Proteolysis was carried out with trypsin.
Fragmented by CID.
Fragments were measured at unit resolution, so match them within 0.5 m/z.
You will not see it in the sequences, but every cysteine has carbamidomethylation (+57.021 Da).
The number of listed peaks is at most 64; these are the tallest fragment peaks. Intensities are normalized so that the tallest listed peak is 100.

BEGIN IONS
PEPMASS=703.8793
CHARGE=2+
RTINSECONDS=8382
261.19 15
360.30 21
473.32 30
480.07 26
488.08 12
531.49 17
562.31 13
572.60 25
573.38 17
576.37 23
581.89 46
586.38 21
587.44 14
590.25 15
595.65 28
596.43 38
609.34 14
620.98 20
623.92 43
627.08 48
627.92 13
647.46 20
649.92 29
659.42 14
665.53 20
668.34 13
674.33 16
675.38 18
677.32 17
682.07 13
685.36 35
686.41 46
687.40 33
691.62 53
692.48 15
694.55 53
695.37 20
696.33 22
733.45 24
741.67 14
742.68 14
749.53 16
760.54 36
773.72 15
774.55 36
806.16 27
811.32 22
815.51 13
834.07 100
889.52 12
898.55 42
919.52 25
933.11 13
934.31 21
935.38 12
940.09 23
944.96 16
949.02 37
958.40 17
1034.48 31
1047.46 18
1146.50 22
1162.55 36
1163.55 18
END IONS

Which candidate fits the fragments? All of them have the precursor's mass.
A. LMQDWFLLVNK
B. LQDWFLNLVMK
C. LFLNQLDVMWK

A, sequence LMQDWFLLVNK. The number of matched b and y ions is 15 for A, 1 for B and 6 for C.

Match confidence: confident
Matched peaks:
  261.19 y2
  360.30 y3
  473.32 y4
  488.08 b4
  581.89 y9 2+
  586.38 y5
  647.46 y10 2+
  674.33 b5
  694.55 precursor-H2O 2+
  733.45 y6
  919.52 y7
  934.31 b7
  935.38 b7 13C
  1034.48 y8
  1047.46 b8
  1146.50 b9
  1162.55 y9
  1163.55 y9 13C